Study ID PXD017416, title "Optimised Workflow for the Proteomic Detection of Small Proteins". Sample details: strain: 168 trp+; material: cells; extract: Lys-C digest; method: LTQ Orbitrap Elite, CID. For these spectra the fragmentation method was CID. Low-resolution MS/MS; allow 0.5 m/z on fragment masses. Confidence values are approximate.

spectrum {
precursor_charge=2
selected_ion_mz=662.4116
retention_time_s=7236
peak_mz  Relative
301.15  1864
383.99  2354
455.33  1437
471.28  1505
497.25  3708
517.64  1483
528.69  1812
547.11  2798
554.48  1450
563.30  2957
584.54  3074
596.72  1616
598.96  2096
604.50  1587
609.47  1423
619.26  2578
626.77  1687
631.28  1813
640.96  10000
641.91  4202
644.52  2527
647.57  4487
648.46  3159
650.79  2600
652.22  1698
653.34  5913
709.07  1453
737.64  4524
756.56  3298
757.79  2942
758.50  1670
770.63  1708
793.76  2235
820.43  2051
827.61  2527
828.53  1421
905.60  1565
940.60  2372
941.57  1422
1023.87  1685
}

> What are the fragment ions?
301.15: y3; 471.28: y5; 584.54: y6; 770.63: y7; 554.48: b5; 1023.87: b9; 653.34: prec-H2O++

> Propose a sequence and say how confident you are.
#1 VVIAK[+43.0058]WIGIGPK - highly likely

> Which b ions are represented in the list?
b5 and b9.

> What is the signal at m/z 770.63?
m/z 770.63 is y7: the last 7 residues (WIGIGPK), charge 1+.